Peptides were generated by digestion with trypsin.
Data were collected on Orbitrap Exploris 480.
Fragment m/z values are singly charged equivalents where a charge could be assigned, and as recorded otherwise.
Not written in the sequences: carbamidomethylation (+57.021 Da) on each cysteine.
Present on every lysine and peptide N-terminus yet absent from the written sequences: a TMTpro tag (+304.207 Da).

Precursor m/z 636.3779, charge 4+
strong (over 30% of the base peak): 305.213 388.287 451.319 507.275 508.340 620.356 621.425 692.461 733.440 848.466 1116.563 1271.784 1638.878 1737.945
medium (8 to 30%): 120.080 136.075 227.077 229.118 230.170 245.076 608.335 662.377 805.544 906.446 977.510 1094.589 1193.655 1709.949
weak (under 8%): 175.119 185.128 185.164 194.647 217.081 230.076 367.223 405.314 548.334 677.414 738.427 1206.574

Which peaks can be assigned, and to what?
{"451.32": "y1", "508.34": "y2", "621.43": "y3", "692.46": "y4", "805.54": "y5", "507.28": "b2", "620.36": "b3", "733.44": "b4", "848.47": "b5", "977.51": "b6", "1206.57": "b8", "1638.88": "b9", "1737.95": "b10", "1709.95": "a10", "185.13": "IA internal", "217.08": "DE-CO internal", "229.12": "DL internal", "230.08": "ND internal", "245.08": "DE internal", "548.33": "DK internal", "662.38": "NDK internal", "305.21": "whole tag"}

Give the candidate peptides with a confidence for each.
SDLLDENDKVIALGK
P(correct): 99%

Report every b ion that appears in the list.
b2, b3, b4, b5, b6, b8, b9 and b10.

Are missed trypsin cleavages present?
1, after K9.

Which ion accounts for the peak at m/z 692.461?
m/z: 692.461 | Ion: y4 | Description: the last 4 residues (ALGK), charge 1+

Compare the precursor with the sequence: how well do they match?
Referenced to the computed m/z of 636.3782, the error is -0.4 ppm.